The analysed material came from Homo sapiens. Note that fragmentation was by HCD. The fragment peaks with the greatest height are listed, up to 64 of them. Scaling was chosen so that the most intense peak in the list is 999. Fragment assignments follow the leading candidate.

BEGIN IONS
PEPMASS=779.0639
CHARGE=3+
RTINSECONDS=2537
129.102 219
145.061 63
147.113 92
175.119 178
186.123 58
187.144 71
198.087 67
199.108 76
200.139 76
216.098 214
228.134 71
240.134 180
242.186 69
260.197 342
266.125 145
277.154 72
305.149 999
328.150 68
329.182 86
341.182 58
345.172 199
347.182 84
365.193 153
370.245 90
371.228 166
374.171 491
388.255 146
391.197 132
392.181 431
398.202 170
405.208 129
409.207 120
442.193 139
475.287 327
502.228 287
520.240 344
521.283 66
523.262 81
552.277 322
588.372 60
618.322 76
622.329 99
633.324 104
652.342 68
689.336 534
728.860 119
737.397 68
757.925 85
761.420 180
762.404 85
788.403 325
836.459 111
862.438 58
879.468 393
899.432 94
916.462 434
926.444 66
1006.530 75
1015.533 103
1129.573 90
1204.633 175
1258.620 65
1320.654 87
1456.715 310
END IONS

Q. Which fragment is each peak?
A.
| m/z | ion |
|---|---|
| 689.34 | y5 |
| 916.46 | y7 |
| 879.47 | b8 |
| 788.40 | y6 |
| 552.28 | y4 |
| 1456.72 | y12 |
| 345.17 | y5^2+ |
| 240.13 | b2-H2O |
| 175.12 | y1 |
| 398.20 | b4-H2O |
| 371.23 | int. LTGV |
| 365.19 | int. VHQ |
| 442.19 | int. PTEN |
| 405.21 | y3 |
| 728.86 | y12^2+ |
| 1015.53 | y8 |
| 899.43 | y7-NH3 |
| 1129.57 | y9 |
| 1320.65 | b12 |
| 328.15 | int. PTE |
| 652.34 | b6 |
| 1258.62 | y10 |
| 145.06 | b1 |
| 341.18 | b3-H2O |
| 862.44 | b8-NH3 |

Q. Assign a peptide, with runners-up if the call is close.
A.
- [Carbamyl]-TLTGVHQVPTENVQVHFTER [0.99]

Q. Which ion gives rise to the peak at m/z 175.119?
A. Assignment for m/z 175.119: y1, i.e. the last residue (R), charge 1+.

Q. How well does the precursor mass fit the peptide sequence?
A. Taking 779.0645 as the calculated m/z, the error equals -0.8 ppm.